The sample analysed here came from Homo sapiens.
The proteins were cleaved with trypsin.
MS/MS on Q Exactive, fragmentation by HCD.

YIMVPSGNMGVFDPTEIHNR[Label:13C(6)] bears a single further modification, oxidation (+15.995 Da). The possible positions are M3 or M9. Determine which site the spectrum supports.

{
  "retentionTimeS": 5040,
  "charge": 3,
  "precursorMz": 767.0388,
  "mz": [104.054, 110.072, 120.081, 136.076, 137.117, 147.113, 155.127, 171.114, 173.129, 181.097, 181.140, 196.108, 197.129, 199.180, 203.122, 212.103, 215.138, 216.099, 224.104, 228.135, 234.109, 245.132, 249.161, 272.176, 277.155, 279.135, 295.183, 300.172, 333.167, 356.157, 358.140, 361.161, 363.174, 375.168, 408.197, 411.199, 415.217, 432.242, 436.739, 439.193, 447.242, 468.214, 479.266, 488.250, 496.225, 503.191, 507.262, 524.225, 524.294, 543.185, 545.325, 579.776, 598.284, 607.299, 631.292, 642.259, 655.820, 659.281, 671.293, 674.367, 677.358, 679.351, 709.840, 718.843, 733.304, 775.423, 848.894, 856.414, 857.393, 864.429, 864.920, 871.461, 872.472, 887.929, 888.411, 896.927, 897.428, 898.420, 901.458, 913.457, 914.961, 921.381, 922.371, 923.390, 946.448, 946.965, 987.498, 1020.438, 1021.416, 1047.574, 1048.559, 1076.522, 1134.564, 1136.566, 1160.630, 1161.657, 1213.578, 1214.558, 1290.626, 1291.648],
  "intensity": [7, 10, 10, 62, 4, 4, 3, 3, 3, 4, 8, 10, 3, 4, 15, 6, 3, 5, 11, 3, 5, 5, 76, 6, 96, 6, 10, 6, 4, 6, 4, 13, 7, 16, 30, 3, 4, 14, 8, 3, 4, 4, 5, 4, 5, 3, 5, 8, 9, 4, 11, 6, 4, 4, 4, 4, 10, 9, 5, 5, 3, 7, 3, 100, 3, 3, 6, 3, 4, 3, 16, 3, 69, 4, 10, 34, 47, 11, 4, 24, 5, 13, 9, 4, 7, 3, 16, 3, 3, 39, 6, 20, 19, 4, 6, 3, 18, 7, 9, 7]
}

b3 at 408.197, b4 at 507.262 and y16++ at 896.927 will fit M9 but will not fit M3. The modification is placed on M9, which gives YIMVPSGNM[Oxidation]GVFDPTEIHNR[Label:13C(6)].

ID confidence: 0.99
Fragment ions:
104.054	Imm-M
110.072	Imm-H
120.081	Imm-F
136.076	Imm-Y
181.140	y1
197.129	internal-VP
245.132	internal-IM
249.161	a2
277.155	b2
295.183	y2
356.157	internal-PSGN
408.197	b3
415.217	y3-NH3
432.242	y3
436.739	y7++
503.191	internal-PSGNM[Oxidation]
507.262	b4
545.325	y4
674.367	y5
775.423	y6
872.472	y7
887.929	y16-H2O++
888.411	y16-NH3++
896.927	y16++
897.428	y16++ M+1
987.498	y8
1134.564	y9